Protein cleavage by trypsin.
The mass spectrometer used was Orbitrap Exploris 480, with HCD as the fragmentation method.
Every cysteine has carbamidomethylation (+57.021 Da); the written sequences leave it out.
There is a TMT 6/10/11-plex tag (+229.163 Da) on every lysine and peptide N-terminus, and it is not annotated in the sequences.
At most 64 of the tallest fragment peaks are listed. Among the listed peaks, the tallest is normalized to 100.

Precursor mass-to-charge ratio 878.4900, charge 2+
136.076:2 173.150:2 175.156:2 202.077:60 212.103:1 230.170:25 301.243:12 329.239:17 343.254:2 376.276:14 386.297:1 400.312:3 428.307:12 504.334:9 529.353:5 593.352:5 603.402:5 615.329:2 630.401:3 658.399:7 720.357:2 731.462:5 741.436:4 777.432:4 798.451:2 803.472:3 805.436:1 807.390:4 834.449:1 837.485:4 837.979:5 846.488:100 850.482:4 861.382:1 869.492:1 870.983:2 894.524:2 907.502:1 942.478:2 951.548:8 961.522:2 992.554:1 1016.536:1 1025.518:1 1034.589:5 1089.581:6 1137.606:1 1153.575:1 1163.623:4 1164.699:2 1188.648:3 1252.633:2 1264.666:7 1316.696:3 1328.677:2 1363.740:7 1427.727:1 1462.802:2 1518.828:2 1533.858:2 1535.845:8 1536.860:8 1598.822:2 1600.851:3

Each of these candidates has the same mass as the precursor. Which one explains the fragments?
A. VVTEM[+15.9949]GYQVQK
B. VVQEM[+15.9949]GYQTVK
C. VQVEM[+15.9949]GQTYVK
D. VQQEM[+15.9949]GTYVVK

A
Series b and y, matched ions: 15 for A, 5 for B, 3 for C and 3 for D.

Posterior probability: 0.99
Peaks accounted for: prec-CH4SO++ at 846.488 | intact tag at 230.170 | b1+ at 329.239 | y1+ at 376.276 | a1+ at 301.243 | b2+ at 428.307 | y2+ at 504.334 | y6+ at 951.548 | y10-CH4SO+ at 1363.740 | b4+ at 658.399 | y9-CH4SO+ at 1264.666 | b8-CH4SO+ at 1089.581 | y3+ at 603.402 | b3+ at 529.353 | y7-CH4SO+ at 1034.589 | y4+ at 731.462 | y8-CH4SO+ at 1163.623 | a5+ at 777.432 | b5-CH4SO+ at 741.436 | a4+ at 630.401 | b9-CH4SO+ at 1188.648 | b10-CH4SO+ at 1316.696 | a2+ at 400.312 | b7-CH4SO+ at 961.522 | b6-CH4SO+ at 798.451 | Y immonium at 136.076 | y9+ at 1328.677 | y5+ at 894.524 | b9+ at 1252.633 | prec-H2O++ at 869.492 | b7+ at 1025.518 | b5+ at 805.436 | b8+ at 1153.575